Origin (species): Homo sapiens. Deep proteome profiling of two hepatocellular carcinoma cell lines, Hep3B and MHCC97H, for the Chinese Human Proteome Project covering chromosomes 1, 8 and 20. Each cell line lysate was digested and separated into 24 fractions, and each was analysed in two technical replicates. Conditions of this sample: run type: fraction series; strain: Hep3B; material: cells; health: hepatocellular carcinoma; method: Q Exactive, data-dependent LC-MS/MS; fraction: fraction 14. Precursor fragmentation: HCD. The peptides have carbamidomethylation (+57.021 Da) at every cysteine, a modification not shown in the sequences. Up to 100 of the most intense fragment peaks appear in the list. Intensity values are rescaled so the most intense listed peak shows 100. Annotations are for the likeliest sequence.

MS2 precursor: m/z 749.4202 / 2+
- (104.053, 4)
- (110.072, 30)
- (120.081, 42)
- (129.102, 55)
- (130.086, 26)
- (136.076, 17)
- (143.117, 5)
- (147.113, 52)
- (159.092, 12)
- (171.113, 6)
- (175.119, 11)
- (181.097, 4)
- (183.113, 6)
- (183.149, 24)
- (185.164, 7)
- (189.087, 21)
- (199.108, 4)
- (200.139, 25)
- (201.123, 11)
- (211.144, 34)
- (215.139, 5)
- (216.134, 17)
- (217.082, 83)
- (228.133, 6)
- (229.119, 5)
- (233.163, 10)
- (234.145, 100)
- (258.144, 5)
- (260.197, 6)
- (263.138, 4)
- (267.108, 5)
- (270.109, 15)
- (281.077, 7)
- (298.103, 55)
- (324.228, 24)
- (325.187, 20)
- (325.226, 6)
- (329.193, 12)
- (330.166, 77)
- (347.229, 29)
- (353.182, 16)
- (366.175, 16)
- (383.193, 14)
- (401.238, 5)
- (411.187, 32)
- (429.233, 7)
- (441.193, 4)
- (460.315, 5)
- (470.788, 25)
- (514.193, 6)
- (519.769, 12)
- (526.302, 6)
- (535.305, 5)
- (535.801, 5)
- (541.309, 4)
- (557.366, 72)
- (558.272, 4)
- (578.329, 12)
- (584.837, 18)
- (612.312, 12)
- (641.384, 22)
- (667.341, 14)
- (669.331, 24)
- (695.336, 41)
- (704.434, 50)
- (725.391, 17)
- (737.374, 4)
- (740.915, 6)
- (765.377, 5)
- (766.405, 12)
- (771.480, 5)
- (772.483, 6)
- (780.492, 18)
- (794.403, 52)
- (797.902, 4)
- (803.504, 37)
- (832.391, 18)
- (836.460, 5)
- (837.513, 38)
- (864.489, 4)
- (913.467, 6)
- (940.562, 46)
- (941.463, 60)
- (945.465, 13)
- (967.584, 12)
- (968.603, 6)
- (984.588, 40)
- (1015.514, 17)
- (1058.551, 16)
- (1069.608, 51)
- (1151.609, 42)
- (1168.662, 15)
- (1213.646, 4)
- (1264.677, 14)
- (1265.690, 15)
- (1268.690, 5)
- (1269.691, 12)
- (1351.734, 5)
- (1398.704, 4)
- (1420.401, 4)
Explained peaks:
| m/z | ion |
|---|---|
| 110.072 | immonium H |
| 120.081 | immonium F |
| 129.102 | y1-H2O |
| 130.086 | y1-NH3 |
| 147.113 | y1 |
| 183.113 | internal-LS-H2O |
| 183.149 | internal-PL-CO |
| 189.087 | a2 |
| 201.123 | internal-LS |
| 211.144 | internal-PL |
| 216.134 | y2-H2O |
| 217.082 | b2 |
| 229.119 | internal-VE |
| 234.145 | y2 |
| 267.108 | internal-EH |
| 324.228 | internal-PLL |
| 330.166 | b3 |
| 347.229 | y3 |
| 366.175 | internal-VEH |
| 401.238 | a4 |
| 429.233 | b4 |
| 460.315 | y4 |
| 470.788 | y8(2+) |
| 519.769 | b9(2+) |
| 526.302 | y9-H2O(2+) |
| 535.305 | y9(2+) |
| 535.801 | y9(2+) iso1 |
| 557.366 | y5 |
| 558.272 | b5 |
| 584.837 | y10(2+) |
| 641.384 | y11(2+) |
| 667.341 | a6 |
| 695.336 | b6 |
| 704.434 | y6 |
| 766.405 | a7 |
| 794.403 | b7 |
| 803.504 | y7 |
| 940.562 | y8 |
| 941.463 | b8 |
| 1069.608 | y9 |
| 1151.609 | b10 |
| 1168.662 | y10 |
| 1351.734 | b12 |
Plausible peptides: {"SELVEHVFPLLSK": "99%"}
Mods: none
Formula: C70H112N16O20
Precursor mass error: +1.3 ppm
Matched intensity: 65%
Species: Homo sapiens
Residues whose order the peaks leave open: S1-E2